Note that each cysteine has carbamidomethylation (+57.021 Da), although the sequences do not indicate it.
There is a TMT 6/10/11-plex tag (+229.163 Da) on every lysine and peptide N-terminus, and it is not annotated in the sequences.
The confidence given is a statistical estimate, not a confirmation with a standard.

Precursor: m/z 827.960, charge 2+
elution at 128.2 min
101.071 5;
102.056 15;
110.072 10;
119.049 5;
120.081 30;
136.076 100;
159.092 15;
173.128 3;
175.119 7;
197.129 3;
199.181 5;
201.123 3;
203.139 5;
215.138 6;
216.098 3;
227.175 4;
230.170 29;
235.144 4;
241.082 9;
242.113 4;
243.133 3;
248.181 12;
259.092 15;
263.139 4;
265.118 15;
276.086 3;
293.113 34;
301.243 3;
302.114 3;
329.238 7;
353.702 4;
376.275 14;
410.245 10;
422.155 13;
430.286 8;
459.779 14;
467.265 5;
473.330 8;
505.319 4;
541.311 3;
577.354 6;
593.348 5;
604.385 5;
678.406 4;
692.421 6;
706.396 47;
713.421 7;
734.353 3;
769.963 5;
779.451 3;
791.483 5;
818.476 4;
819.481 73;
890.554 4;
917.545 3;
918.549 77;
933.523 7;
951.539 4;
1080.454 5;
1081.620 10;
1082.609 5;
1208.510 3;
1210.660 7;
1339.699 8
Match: VTFELVYEELLA (99%)
Theoretical neutral mass: 1653.9068 Da; Share of listed intensity explained: 73%; Cleavages seen: 10 of 11; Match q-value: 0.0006; From protein: Inter-alpha-trypsin inhibitor heavy chain H4 (ITIH4, Q3T052); Protein positions: 141-152; Order not shown by the fragments: L11-A12
Peak assignments: Y immonium at 136.076; b6 at 918.549; b5 at 819.481; b4 at 706.396; int YE at 293.113; F immonium at 120.081; tag ion at 230.170; E immonium at 102.056; int YE-28 at 265.118; int EE at 259.092; int YEE at 422.155; b7 at 1081.620; int EE-18 at 241.082; b2 at 430.286; b9 at 1339.699; b8 at 1210.660; b1 at 329.238; b3 at 577.354; int EL-28 at 215.138; int LL-28 at 199.181; y2 at 203.139; a5 at 791.483; a4 at 678.406; int VY-28 at 235.144; int VY at 263.139; int LL at 227.175; a6 at 890.554; int EL at 243.133; a1 at 301.243

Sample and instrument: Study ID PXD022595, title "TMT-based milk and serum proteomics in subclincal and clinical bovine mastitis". The sample was taken from Bos taurus. Proteins were digested with trypsin. Run on Q Exactive.